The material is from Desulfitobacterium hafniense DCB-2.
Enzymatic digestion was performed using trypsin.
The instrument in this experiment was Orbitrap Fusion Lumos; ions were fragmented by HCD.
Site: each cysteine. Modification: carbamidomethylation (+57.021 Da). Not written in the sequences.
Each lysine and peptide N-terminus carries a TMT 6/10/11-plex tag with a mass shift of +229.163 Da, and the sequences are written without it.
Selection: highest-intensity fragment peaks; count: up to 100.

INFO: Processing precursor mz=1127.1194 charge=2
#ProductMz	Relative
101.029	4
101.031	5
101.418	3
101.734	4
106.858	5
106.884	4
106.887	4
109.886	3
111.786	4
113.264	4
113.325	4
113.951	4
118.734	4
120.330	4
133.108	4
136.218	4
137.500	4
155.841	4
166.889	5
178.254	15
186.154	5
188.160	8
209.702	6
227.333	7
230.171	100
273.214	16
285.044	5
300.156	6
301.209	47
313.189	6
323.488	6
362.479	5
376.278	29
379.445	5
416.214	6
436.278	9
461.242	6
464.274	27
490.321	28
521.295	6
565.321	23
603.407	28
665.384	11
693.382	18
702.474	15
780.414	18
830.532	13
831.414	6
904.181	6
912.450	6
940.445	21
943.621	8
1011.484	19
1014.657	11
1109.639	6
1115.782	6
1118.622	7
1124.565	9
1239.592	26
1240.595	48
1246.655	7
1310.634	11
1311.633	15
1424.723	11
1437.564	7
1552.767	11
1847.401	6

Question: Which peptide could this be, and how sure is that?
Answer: AYTQSCALDAIQVLNK - good

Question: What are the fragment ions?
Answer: y1 = 376.28; y2 = 490.32; y3 = 603.41; y4 = 702.47; y5 = 830.53; y6 = 943.62; y7 = 1014.66; b1 = 301.21; b2 = 464.27; b3 = 565.32; b4 = 693.38; b5 = 780.41; b6 = 940.45; b7 = 1011.48; b8 = 1124.57; b9 = 1239.59; b10 = 1310.63; a1 = 273.21; a2 = 436.28; a4 = 665.38; a6 = 912.45; precursor-NH3++ = 1118.62; int ALD = 300.16; int AIQ = 313.19; tag ion = 230.17; b10 13C = 1311.63